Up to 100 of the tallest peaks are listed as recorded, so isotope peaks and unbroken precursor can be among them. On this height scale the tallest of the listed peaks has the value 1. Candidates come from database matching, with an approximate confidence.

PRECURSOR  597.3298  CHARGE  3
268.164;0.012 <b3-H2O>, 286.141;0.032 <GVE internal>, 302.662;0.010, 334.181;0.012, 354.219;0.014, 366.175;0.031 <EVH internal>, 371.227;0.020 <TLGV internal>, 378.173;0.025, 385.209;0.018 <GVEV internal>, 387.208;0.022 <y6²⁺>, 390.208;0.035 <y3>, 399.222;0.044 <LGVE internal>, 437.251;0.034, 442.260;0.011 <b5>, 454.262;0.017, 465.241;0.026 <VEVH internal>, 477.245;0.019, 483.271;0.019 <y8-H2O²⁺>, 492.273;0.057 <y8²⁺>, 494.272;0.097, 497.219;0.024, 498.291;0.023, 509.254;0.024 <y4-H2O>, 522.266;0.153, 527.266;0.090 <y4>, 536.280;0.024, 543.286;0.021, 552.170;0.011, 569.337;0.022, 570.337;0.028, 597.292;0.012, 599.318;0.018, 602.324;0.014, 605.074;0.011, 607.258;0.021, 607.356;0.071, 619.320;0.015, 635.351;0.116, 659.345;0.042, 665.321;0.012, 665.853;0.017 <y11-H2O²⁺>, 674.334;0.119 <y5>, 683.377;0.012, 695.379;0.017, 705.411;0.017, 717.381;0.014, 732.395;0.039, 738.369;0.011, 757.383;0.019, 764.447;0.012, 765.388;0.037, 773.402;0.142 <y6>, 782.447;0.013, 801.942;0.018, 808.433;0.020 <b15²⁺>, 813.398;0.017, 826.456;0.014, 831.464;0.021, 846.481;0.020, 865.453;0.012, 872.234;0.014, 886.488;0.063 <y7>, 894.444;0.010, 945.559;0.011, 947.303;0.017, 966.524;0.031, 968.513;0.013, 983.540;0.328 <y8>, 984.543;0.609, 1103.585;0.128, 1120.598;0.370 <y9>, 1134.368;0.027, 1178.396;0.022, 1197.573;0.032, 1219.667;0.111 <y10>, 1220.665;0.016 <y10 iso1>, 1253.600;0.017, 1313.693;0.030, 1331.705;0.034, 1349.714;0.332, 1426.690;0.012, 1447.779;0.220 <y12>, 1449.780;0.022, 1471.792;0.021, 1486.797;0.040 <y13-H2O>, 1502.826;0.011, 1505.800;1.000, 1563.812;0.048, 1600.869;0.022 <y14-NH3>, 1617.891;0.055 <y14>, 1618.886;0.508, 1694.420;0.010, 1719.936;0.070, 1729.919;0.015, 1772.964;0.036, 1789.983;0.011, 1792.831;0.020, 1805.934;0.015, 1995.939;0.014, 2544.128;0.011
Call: ATLGVEVHPLVFHTNR (0.99)
Formula: C81H128N24O22 | Error: +2.3 ppm | Explained intensity: 31% | Backbone bonds with an ion: 12 of 15 | Organism: Mus musculus | Measured neutral mass: 1788.968 Da | Cleavage: one end was not made by the enzyme | Residues whose order the peaks leave open: A1-T2, L3-G4, T14-N15

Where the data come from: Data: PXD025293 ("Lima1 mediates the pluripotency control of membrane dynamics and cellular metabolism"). The specimen is from Mus musculus. The sample: treatment: proximity-dependent biotinylation of Lima1 interactors; extract: anti-biotin antibody enrichment of biotinylated peptides. Proteins were proteolysed with trypsin. Measurements were performed with timsTOF Pro as the instrument. Peaks come from MaxQuant's processed lists, in which most multiply charged fragments are given as 1+.